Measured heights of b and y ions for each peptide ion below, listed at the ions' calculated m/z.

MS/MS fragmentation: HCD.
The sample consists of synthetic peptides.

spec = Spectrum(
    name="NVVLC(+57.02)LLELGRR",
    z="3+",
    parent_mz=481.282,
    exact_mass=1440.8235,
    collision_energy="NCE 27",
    peak_list=[(175.1190,1,"y1"),(214.1186,9,"b2"),(251.1664,1,"y4^2"),(313.1870,2,"b3"),(315.6877,1,"y5^2"),(372.2298,1,"y6^2"),(388.2415,1,"y3"),(426.2711,1,"b4"),(428.7718,3,"y7^2"),(501.3256,1,"y4"),(508.7871,9,"y8^2"),(565.3292,33,"y9^2"),(614.8633,100,"y10^2"),(630.3682,1,"y5"),(664.3976,4,"y11^2"),(743.4523,1,"y6"),(856.5363,1,"y7"),(941.5125,1,"b8"),(1054.5966,1,"b9")]
)

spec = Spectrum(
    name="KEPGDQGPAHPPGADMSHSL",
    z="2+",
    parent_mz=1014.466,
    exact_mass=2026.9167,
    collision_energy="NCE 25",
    peak_list=[(356.1928,5,"y3"),(443.2249,3,"y4"),(527.2460,18,"b5"),(574.2654,10,"y5"),(655.3046,2,"b6"),(712.3260,2,"b7"),(751.3463,2,"y15^2"),(760.3294,7,"y7"),(880.4159,2,"b9"),(885.8969,100,"y18^2"),(905.4023,14,"b18^2"),(914.4036,3,"y9"),(948.9183,13,"b19^2"),(950.4182,11,"y19^2"),(1011.4564,46,"y10"),(1017.4749,34,"b10"),(1148.5153,2,"y11"),(1316.6052,2,"y13"),(1373.6267,2,"y14"),(1454.6659,2,"b15"),(1501.6852,2,"y15")]
)

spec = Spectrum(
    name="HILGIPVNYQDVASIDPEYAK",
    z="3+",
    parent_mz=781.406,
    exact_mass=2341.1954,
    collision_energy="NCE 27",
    peak_list=[(147.1128,7,"y1"),(218.1499,5,"y2"),(251.1503,13,"b2"),(316.2000,6,"b6^2"),(364.2343,4,"b3"),(381.2133,6,"y3"),(421.2558,10,"b4"),(422.7556,7,"b8^2"),(504.2873,13,"b9^2"),(534.3398,100,"b5"),(568.3166,2,"b10^2"),(607.3086,55,"y5"),(625.8300,12,"b11^2"),(668.3250,3,"y12^2"),(675.3643,8,"b12^2"),(710.8828,6,"b13^2"),(722.3356,34,"y6"),(730.4610,25,"b7"),(835.4196,21,"y7"),(844.5040,35,"b8"),(904.9387,6,"y16^2"),(922.4517,53,"y8"),(993.4888,66,"y9"),(1007.5673,14,"b9"),(1046.5334,2,"y19^2"),(1092.5571,14,"y10"),(1135.6259,6,"b10"),(1207.5841,22,"y11"),(1250.6528,16,"b11"),(1335.6427,5,"y12"),(1349.7212,3,"b12"),(1420.7583,3,"b13")]
)

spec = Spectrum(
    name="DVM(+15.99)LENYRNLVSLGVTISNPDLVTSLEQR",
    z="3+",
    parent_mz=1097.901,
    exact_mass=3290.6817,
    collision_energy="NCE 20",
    peak_list=[(175.1190,15,"y1"),(432.2201,13,"y3"),(579.3117,16,"y10^2"),(632.3362,9,"y5"),(682.3373,12,"b11^2"),(718.3076,7,"b6"),(725.8534,13,"b12^2"),(733.3839,28,"y6"),(782.3954,8,"b13^2"),(810.9061,30,"b14^2"),(832.4523,11,"y7"),(836.4492,6,"y15^2"),(860.4404,14,"b15^2"),(910.9642,23,"b16^2"),(1011.0222,7,"b18^2"),(1037.4720,8,"b8"),(1060.5634,18,"y9"),(1157.6161,100,"y10"),(1271.6591,29,"y11"),(1280.1598,7,"b23^2"),(1287.6979,11,"y23^2"),(1358.6910,47,"y12"),(1363.6675,33,"b11"),(1471.7751,10,"y13"),(1563.7836,15,"b13"),(1572.8228,9,"y14"),(1719.8734,10,"b15")]
)

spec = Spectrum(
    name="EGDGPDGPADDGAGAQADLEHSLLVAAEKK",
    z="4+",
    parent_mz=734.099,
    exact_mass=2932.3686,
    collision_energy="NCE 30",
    peak_list=[(147.1128,10,"y1"),(187.0713,4,"b2"),(273.6659,2,"y5^2"),(275.2078,34,"y2"),(302.0983,5,"b3"),(323.2001,3,"y6^2"),(359.1198,9,"b4"),(404.2504,10,"y3"),(456.1725,26,"b5"),(475.2875,17,"y4"),(546.3246,38,"y5"),(548.3297,16,"y10^2"),(551.3053,2,"y15^3"),(571.1995,12,"b6"),(612.8510,7,"y11^2"),(617.6705,2,"y18^3"),(628.2209,26,"b7"),(645.3930,24,"y6"),(669.3930,14,"y12^2"),(725.2737,10,"b8"),(726.9065,37,"y13^2"),(758.4771,18,"y7"),(762.4250,91,"y14^2"),(769.3923,5,"y23^3"),(788.3994,3,"y24^3"),(796.3108,15,"b9"),(826.4543,47,"y15^2"),(859.0927,3,"y26^3"),(861.9729,30,"y16^2"),(871.5612,10,"y8"),(890.4836,100,"y17^2"),(911.3377,7,"b10"),(926.0021,13,"y18^2"),(954.5129,17,"y19^2"),(958.5931,25,"y9"),(1012.0264,10,"y20^2"),(1026.3646,4,"b11"),(1069.5398,11,"y21^2"),(1083.3861,30,"b12"),(1095.6521,19,"y10"),(1105.0583,4,"y22^2"),(1154.4232,4,"b13"),(1211.4447,10,"b14"),(1224.6947,9,"y11"),(1282.4818,3,"b15"),(1337.7787,3,"y12"),(1452.8057,4,"y13"),(1523.8428,3,"y14")]
)

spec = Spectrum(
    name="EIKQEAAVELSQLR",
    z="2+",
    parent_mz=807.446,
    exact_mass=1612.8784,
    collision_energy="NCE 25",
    peak_list=[(175.1190,6,"y1"),(243.1339,5,"b2"),(288.2030,6,"y2"),(371.2289,10,"b3"),(416.2616,4,"y3"),(499.2875,17,"b4"),(503.2936,16,"y4"),(616.3777,18,"y5"),(622.3357,2,"y11^2"),(628.3301,14,"b5"),(686.3832,100,"y12^2"),(699.3672,9,"b6"),(742.9252,31,"y13^2"),(745.4203,38,"y6"),(770.4043,6,"b7"),(844.4887,32,"y7"),(869.4727,11,"b8"),(915.5258,40,"y8"),(986.5629,44,"y9"),(998.5153,5,"b9"),(1111.5994,5,"b10"),(1115.6055,48,"y10"),(1198.6313,2,"b11"),(1243.6641,58,"y11"),(1326.6899,1,"b12"),(1371.7590,6,"y12"),(1439.7740,2,"b13")]
)

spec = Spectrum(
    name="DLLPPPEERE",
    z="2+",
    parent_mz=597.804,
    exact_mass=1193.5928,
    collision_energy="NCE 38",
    peak_list=[(148.0604,2,"y1"),(229.1183,47,"b2"),(304.1616,9,"y2"),(330.1534,22,"y5^2"),(342.2024,2,"b3"),(378.6798,100,"y6^2"),(427.2061,35,"y7^2"),(433.2041,18,"y3"),(562.2467,6,"y4"),(659.2995,68,"y5"),(756.3522,61,"y6"),(853.4050,87,"y7"),(966.4891,2,"y8")]
)

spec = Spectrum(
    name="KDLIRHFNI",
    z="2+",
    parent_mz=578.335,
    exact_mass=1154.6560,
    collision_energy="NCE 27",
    peak_list=[(132.1019,15,"y1"),(244.1292,20,"b2"),(246.1448,18,"y2"),(455.7665,36,"b7^2"),(456.7743,17,"y7^2"),(512.7880,100,"b8^2"),(514.2878,18,"y8^2"),(530.2722,14,"y4"),(626.3984,10,"b5"),(686.3733,22,"y5"),(763.4573,20,"b6"),(799.4573,23,"y6"),(910.5258,18,"b7"),(912.5414,47,"y7"),(1027.5684,69,"y8")]
)

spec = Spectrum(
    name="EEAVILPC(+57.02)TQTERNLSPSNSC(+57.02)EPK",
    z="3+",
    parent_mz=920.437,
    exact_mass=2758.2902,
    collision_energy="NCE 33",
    peak_list=[(147.1128,4,"y1"),(244.1656,38,"y2"),(259.0925,22,"b2"),(330.1296,43,"b3"),(373.2082,2,"y3"),(429.1980,25,"b4"),(459.7029,1,"y8^2"),(533.2388,4,"y4"),(542.2820,11,"b5"),(620.2708,6,"y5"),(655.3661,2,"b6"),(694.8330,1,"y12^2"),(734.3138,2,"y6"),(809.8781,2,"y14^2"),(821.3458,2,"y7"),(873.9074,2,"y15^2"),(918.3986,20,"y8"),(924.4313,4,"y16^2"),(1004.4466,5,"y17^2"),(1005.4306,9,"y9"),(1052.9729,100,"y18^2"),(1109.5150,39,"y19^2"),(1118.5146,2,"y10"),(1166.0570,23,"y20^2"),(1215.5912,6,"y21^2"),(1232.5576,1,"y11"),(1251.1097,4,"y22^2"),(1371.6461,1,"b12"),(1388.6587,2,"y12"),(1618.7489,1,"y14")]
)

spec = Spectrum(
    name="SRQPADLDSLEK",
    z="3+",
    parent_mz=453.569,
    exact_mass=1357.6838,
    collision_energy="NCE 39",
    peak_list=[(147.1128,9,"y1"),(186.6031,5,"b3^2"),(235.1295,3,"b4^2"),(244.1404,29,"b2"),(270.6481,1,"b5^2"),(276.1554,13,"y2"),(328.1616,1,"b6^2"),(372.1990,100,"b3"),(389.2395,6,"y3"),(410.2083,2,"y7^2"),(476.2715,13,"y4"),(540.2889,7,"b5"),(591.2985,14,"y5"),(655.3158,29,"b6"),(704.3825,5,"y6"),(819.4094,7,"y7"),(883.4268,1,"b8"),(890.4465,1,"y8")]
)

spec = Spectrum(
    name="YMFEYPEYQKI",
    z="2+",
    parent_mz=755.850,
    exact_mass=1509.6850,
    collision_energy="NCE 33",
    peak_list=[(132.1019,1,"y1"),(260.1969,32,"y2"),(295.1111,70,"b2"),(388.2554,11,"y3"),(389.2107,5,"y6^2"),(442.1795,16,"b3"),(470.7424,4,"y7^2"),(551.3188,23,"y4"),(571.2221,12,"b4"),(680.3614,6,"y5"),(734.2854,2,"b5"),(777.4141,100,"y6"),(940.4775,47,"y7"),(960.3808,2,"b7"),(1069.5200,17,"y8"),(1216.5885,35,"y9"),(1347.6289,5,"y10")]
)

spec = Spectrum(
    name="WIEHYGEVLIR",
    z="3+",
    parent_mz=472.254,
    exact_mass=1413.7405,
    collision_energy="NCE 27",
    peak_list=[(175.1190,18,"y1"),(201.1472,6,"y3^2"),(250.6814,4,"y4^2"),(283.6397,1,"b4^2"),(288.2030,30,"y2"),(300.1707,4,"b2"),(365.1714,1,"b5^2"),(393.6821,1,"b6^2"),(401.2871,68,"y3"),(425.2451,7,"y7^2"),(429.2133,1,"b3"),(493.7745,75,"y8^2"),(500.3555,40,"y4"),(507.7376,1,"b8^2"),(558.2958,45,"y9^2"),(566.2722,5,"b4"),(614.8379,100,"y10^2"),(620.8217,1,"b10^2"),(629.3981,18,"y5"),(686.4196,72,"y6"),(729.3355,3,"b5"),(786.3569,1,"b6"),(849.4828,43,"y7"),(915.3995,7,"b7"),(986.5418,6,"y8"),(1014.4680,2,"b8"),(1115.5844,1,"y9")]
)

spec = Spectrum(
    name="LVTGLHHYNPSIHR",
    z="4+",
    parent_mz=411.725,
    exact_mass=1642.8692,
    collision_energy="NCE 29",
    peak_list=[(175.1190,61,"y1"),(213.1598,100,"b2"),(305.1770,48,"y5^2"),(312.1779,60,"y2"),(362.1985,32,"y6^2"),(425.2619,40,"y3"),(444.2303,17,"y11^3"),(477.9128,39,"y12^3"),(518.2722,30,"b9^2"),(580.7891,34,"y9^2"),(609.3467,62,"y5"),(637.3311,14,"y10^2"),(665.8418,23,"y11^2"),(716.3657,42,"y12^2"),(723.3896,30,"y6"),(886.4530,11,"y7")]
)

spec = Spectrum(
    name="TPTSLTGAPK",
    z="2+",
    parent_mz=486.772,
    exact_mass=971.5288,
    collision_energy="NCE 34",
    peak_list=[(147.1128,29,"y1"),(199.1077,41,"b2"),(244.1656,68,"y2"),(300.1554,7,"b3"),(315.2027,5,"y3"),(337.1976,4,"y7^2"),(372.2242,11,"y4"),(387.1874,6,"b4"),(436.2478,100,"y9^2"),(473.2718,26,"y5"),(500.2715,3,"b5"),(586.3559,19,"y6"),(658.3406,3,"b7"),(673.3879,57,"y7"),(729.3777,3,"b8"),(774.4356,58,"y8"),(871.4883,9,"y9")]
)